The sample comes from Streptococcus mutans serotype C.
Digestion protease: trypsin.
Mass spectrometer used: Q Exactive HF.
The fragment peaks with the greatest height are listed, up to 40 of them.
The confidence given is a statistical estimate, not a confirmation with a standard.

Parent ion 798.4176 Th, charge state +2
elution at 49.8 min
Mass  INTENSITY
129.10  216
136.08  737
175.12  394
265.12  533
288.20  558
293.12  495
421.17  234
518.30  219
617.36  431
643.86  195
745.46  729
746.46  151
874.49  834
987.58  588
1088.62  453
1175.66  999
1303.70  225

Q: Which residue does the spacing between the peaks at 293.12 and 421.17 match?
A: Peak-to-peak difference 128.05; matches glutamine (Q), residue mass 128.06.

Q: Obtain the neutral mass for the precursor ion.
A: 1594.821 Da. Working: subtract the proton mass 1.00728 from the m/z, then multiply by 2.

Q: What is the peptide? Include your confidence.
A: YEQSTLEKVTELR, 0.99

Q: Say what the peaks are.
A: y10 1175.66; y7 874.49; Imm-Y 136.08; y6 745.46; y8 987.58; y2 288.20; a2 265.12; b2 293.12; y9 1088.62; y5 617.36; y1 175.12; b3 421.17; y11 1303.70; y4 518.30; y11-NH3(2+) 643.86

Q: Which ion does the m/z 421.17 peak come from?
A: What appears at m/z 421.17 is b3, namely the first 3 residues (YEQ), charge 1+.